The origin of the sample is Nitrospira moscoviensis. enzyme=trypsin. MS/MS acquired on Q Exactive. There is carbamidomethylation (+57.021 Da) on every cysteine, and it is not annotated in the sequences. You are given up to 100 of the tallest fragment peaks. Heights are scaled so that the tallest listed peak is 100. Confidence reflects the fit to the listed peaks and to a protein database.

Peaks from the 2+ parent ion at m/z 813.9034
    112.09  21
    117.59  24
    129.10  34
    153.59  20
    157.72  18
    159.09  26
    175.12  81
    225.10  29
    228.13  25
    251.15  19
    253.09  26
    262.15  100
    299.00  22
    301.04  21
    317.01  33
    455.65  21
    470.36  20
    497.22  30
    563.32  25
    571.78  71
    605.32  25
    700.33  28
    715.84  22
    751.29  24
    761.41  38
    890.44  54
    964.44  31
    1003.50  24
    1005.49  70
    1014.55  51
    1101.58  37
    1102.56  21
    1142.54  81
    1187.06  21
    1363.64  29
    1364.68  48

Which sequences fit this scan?
1) LNTGVHDEGVWLMR, probability 99%

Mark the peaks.
y1 at 175.12, y9 at 1142.54, y9^2 at 571.78, y8 at 1005.49, y7 at 890.44, y6 at 761.41, y12^2 at 700.33, immonium W at 159.09, y4 at 605.32, b2 at 228.13, immonium R-NH3 at 112.09

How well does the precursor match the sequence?
A theoretical m/z of 813.9065 puts the error at -3.8 ppm.

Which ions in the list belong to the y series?
y1, y4, y6, y7, y8, y9 and y12.

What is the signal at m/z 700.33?
That's y12^2 at m/z 700.33, in other words the last 12 residues (TGVHDEGVWLMR), charge 2+.

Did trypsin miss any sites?
No missed cleavages.